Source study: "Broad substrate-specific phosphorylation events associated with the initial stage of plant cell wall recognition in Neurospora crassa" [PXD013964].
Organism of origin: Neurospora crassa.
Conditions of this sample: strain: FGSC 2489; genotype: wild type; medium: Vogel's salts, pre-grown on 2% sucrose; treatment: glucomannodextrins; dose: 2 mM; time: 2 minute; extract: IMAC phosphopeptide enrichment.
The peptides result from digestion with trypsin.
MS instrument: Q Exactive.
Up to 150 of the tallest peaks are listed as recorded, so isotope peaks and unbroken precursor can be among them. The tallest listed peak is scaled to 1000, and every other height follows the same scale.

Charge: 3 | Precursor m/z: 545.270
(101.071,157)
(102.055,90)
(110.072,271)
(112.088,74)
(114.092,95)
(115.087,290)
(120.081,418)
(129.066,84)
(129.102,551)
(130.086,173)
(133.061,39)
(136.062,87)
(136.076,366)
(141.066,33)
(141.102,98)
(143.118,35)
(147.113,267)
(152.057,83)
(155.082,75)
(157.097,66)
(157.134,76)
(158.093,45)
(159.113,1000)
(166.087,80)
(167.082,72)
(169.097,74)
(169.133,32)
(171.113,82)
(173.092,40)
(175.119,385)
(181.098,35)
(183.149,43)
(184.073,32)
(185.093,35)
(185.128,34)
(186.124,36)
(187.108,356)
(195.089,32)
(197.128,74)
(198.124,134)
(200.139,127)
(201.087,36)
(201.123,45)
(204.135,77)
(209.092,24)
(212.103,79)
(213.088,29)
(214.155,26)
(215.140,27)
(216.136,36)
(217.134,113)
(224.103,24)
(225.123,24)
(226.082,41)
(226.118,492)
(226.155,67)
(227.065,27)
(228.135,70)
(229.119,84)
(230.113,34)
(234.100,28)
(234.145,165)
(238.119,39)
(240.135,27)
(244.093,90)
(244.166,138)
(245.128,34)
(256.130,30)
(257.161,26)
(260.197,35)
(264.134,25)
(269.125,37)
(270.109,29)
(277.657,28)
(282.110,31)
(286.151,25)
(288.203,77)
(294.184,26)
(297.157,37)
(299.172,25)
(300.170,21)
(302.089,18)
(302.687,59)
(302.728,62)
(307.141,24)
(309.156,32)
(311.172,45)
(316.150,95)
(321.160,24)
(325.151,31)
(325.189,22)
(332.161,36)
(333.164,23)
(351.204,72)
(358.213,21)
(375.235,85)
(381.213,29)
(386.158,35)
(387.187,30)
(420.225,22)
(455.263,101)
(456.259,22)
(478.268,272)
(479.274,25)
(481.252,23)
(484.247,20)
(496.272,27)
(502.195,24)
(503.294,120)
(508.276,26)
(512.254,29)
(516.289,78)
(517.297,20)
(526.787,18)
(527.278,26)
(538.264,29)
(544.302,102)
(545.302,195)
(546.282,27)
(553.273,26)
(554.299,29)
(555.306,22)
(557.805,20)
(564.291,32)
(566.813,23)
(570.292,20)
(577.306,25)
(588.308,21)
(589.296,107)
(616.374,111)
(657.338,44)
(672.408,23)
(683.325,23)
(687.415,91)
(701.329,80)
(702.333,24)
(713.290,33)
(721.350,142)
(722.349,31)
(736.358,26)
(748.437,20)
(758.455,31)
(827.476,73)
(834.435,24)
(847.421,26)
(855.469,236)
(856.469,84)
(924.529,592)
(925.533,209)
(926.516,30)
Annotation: y1 (175.119), y2 (288.203), y3 (375.235), y4 (503.294), y5 (616.374), y6 (687.415), y7 (758.455), b2 (187.108), b3 (316.150), b4 (387.187), y1-NH3 (158.093), y8-H3PO4 (827.476), y9-H3PO4 (924.529), b2-H2O (169.097), a2 (159.113), internal-APQ (297.157), immonium Q (101.071), immonium E (102.055), immonium R-NH3 (112.088), y9-H3PO4 13C (925.533)
Putative peptide: SVEAPQPS[+79.9663]AALQSLR
Match probability: 99%
Modified residues: phosphorylation on S8 | Formula: C66H113N20O26P | Calculated mass: 1632.7873 Da | Intensity explained: 29% | Cleavages seen: 10 of 14 | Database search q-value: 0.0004 | Taxon: Neurospora crassa | Measured neutral mass: 1632.788 Da